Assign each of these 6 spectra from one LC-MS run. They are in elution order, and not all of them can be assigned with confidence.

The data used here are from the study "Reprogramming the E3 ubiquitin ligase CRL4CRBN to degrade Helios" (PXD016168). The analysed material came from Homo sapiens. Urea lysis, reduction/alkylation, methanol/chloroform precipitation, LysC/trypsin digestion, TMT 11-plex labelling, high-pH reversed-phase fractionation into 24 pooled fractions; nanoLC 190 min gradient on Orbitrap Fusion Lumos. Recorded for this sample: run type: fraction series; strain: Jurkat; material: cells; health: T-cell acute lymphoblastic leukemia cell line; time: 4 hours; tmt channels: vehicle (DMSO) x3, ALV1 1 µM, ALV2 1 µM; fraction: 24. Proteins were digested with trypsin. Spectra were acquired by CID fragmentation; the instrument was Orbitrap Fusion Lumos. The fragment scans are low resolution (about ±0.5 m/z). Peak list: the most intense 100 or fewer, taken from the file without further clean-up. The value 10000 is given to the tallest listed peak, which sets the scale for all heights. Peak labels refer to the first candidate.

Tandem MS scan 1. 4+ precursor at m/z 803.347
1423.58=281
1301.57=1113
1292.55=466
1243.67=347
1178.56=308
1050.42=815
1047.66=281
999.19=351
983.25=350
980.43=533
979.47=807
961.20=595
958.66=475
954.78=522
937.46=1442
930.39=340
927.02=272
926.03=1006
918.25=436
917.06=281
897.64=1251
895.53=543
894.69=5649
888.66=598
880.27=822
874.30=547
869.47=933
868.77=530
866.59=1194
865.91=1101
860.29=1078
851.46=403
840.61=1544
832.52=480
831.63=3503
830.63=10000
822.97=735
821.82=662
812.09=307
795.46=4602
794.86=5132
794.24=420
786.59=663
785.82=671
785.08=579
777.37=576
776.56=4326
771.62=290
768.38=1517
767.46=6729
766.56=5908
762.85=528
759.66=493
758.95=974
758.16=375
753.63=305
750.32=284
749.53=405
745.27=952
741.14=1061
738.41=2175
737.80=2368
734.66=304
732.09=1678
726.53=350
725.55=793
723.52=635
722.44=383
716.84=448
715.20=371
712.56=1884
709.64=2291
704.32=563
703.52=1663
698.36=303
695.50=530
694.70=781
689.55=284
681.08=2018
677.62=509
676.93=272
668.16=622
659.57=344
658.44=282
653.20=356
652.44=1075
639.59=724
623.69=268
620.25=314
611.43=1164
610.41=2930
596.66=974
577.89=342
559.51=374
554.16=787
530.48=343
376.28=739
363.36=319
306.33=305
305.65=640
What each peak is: 376.28 y1; 596.66 y17+++; 610.41 y3; 611.43 y3 M+1; 652.44 y9++ or y20-H2O+++; 676.93 b17++; 681.08 y10++; 703.52 b18-H2O++; 709.64 y11++ or y23-H2O+++; 712.56 b18++; 725.55 y4; 726.53 y4 M+1; 737.80 y12++; 741.14 b19++; 766.56 y13++ or y26-H2O+++; 767.46 b20-H2O++; 776.56 b20++; 794.86 y14++; 830.63 y15++; 840.61 b22++ or y5; 860.29 b23-H2O++ or b23-NH3++; 865.91 y16++; 894.69 y17++; 897.64 b24++; 926.03 b25++; 937.46 y31+++; 958.66 y19++; 1050.42 b12-NH3; 1243.67 b31++; 1423.58 b18
Suggested sequence: TDNAGDQHGGGGGGGGGAGAAGGGGGGENYDDPHK(tmt) (prob. 0.99)
Bonds covered: 13 of 34 | Species: Homo sapiens

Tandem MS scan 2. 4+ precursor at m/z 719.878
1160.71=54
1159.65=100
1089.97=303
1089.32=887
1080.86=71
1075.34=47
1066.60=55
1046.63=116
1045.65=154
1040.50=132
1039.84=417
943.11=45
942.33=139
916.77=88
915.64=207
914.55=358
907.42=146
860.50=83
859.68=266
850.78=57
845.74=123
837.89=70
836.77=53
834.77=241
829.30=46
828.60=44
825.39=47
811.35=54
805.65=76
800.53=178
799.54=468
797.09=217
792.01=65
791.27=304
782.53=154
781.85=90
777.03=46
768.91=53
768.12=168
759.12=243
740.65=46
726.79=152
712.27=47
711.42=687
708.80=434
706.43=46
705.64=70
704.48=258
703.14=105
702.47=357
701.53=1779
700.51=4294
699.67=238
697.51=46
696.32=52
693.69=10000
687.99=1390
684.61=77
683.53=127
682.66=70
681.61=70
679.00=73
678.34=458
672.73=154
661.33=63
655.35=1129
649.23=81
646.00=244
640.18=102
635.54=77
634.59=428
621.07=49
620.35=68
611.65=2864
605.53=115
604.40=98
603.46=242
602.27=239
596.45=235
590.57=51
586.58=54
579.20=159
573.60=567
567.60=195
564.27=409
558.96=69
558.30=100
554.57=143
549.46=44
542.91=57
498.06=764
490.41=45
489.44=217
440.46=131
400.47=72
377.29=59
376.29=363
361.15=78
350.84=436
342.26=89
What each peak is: 350.84 y4++; 376.29 y1; 377.29 y1 M+1; 489.44 y2; 490.41 y2 M+1; 603.46 y3; 604.40 y3 M+1; 611.65 b11+++; 634.59 b6++; 655.35 b12+++; 693.69 b13+++; 699.67 y10++; 700.51 y4; 701.53 y4 M+1; 799.54 y5; 800.53 y5 M+1; 859.68 b10++; 914.55 y6; 915.64 y6 M+1; 1039.84 b13++; 1089.32 b14++
Suggested sequence: (tmt)-K(tmt)YEDIC(cam)PS(fo)THNMDVPNIK(tmt) (prob. 0.55) or (tmt)-K(tmt)YEDIC(cam)PST(fo)HNMDVPNIK(tmt) (prob. 0.30)
The peaks do not settle the modification site.

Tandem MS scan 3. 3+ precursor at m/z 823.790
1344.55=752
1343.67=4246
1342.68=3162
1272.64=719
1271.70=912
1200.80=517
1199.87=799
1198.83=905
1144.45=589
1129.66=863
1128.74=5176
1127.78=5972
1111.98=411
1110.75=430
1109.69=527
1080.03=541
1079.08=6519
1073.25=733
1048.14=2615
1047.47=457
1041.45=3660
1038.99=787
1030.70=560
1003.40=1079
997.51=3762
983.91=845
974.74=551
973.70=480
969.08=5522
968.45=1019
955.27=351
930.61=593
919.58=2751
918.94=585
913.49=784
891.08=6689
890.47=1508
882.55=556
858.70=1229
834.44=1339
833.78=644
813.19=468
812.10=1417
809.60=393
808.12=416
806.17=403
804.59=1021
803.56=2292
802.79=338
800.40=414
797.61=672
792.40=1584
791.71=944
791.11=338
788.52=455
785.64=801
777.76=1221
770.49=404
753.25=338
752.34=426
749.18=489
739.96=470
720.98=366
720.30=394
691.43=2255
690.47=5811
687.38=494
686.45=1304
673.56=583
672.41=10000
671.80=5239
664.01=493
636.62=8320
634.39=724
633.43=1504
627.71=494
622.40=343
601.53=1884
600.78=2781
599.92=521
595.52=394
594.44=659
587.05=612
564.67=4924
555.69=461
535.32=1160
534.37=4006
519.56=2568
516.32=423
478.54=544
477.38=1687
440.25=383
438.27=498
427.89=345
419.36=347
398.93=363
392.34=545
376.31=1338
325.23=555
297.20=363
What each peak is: 376.31 y1; 477.38 y2; 478.54 y2 M+1; 519.56 b7++; 534.37 y3; 535.32 y3 M+1; 564.67 y10++; 599.92 y11++; 600.78 b8++; 633.43 y4; 634.39 y4 M+1; 636.62 b9++; 671.80 b10++; 690.47 y5; 691.43 y5 M+1; 777.76 b13++; 803.56 y6; 804.59 y6 M+1; 890.47 b15++; 968.45 b17++; 973.70 y8; 997.51 b18++; 1030.70 y9; 1109.69 y10-H2O; 1127.78 y10; 1128.74 y10 M+1; 1198.83 y11; 1199.87 y11 M+1; 1271.70 b9; 1272.64 b9 M+1; 1342.68 b10
Suggested sequence: (tmt)-AEHNDLQYAAPGGLIGVGTK(tmt) (prob. 0.99)
Bonds covered: 13 of 19 | Termini: one end was not made by the enzyme

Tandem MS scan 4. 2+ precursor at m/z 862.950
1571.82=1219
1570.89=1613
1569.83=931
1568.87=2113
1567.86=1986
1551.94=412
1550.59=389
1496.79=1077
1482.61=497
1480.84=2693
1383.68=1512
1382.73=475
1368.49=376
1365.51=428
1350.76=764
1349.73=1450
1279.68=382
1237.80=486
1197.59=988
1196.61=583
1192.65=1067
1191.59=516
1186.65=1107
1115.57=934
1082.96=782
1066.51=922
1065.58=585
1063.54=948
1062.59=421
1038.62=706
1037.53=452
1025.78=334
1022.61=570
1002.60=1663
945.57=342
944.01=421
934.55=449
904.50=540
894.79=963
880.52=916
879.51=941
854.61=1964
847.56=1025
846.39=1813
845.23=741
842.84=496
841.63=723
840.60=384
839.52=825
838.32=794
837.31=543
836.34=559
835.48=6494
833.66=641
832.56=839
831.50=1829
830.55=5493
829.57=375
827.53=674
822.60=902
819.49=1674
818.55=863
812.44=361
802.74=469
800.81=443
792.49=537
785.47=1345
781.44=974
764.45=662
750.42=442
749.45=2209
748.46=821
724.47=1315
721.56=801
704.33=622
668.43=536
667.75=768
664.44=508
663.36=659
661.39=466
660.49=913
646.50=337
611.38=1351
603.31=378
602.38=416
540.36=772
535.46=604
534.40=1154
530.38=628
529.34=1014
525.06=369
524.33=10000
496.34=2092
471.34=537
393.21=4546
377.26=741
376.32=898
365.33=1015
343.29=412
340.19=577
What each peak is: 343.29 b1; 376.32 y1; 524.33 y7-H2O++; 529.34 b3; 534.40 y3; 660.49 b4; 661.39 b4 M+1; 792.49 y5; 846.39 b5; 847.56 b5 M+1; 879.51 y6; 1062.59 b7; 1065.58 y7; 1191.59 b8; 1196.61 y8; 1349.73 b10; 1350.76 b10 M+1; 1382.73 y10
Suggested sequence: (tmt)-LGEMWSEQ(deam)SAK(tmt) (prob. 0.99)
Bonds covered: 8 of 10 | Species: Homo sapiens

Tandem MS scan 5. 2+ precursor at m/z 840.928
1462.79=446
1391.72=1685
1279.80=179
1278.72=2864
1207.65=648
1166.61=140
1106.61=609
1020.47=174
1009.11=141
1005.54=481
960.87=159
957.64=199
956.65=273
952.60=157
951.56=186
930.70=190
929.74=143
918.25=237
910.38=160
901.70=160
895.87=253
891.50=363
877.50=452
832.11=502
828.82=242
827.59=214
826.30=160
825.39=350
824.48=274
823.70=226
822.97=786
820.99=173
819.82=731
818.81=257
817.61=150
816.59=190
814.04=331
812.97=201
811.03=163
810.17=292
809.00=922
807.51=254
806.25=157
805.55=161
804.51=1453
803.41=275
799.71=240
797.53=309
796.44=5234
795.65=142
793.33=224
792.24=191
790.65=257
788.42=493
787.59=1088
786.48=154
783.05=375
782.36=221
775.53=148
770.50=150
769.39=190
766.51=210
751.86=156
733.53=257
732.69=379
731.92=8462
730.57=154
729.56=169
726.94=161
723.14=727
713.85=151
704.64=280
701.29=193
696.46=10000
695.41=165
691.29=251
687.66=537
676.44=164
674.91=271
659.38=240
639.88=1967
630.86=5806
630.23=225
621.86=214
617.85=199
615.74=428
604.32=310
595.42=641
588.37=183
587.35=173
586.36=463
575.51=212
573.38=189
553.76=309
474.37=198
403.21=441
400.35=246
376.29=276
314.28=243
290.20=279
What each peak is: 290.20 y3; 400.35 b2; 403.21 y4; 691.29 b4; 804.51 b5; 805.55 b5 M+1; 832.11 prec-H2O++; 877.50 y9; 891.50 b6; 1005.54 b7; 1106.61 b8; 1207.65 b9; 1278.72 b10; 1279.80 b10 M+1; 1391.72 b11; 1462.79 b12
Suggested sequence: (tmt)-AVC(cam)MLSNTTAIAEA (prob. 0.90)
Bonds covered: 10 of 13 | Termini: one end was not made by the enzyme

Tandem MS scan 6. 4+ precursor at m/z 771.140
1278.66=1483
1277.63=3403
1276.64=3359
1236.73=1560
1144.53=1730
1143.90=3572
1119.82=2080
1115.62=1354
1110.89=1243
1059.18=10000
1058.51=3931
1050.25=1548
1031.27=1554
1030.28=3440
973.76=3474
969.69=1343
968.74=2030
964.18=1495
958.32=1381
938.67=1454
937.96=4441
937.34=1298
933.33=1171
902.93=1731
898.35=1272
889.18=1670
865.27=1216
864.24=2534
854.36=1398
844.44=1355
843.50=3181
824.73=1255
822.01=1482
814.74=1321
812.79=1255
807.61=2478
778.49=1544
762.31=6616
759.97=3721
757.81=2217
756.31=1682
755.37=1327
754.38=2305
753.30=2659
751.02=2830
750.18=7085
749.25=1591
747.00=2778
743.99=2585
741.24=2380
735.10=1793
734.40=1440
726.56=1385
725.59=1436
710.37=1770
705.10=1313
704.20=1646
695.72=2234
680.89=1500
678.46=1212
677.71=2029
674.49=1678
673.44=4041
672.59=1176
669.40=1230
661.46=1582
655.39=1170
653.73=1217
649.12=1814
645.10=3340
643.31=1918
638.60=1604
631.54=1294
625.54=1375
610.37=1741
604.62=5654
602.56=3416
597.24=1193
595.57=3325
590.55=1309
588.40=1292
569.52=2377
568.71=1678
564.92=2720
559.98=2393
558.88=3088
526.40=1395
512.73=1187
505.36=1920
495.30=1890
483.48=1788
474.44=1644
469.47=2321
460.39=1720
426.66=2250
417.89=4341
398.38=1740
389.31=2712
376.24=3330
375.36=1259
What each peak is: 389.31 y3; 398.38 b6++; 483.48 b8++; 495.30 b3; 526.40 y4; 602.56 b16+++; 604.62 b11++; 610.37 b4; 673.44 y5; 674.49 y5 M+1; 734.40 b13++; 807.61 y14++; 843.50 y7; 844.44 y7 M+1; 864.24 y15++; 1030.28 y18++; 1058.51 y19++; 1119.82 b20++; 1143.90 y21++; 1276.64 y11
Suggested sequence: (tmt)-GAHN(deam)GQGLGNAFLSHISAC(cam)DGIFHLTR at M+1 (prob. 0.85)
Bonds covered: 13 of 26 | Species: Homo sapiens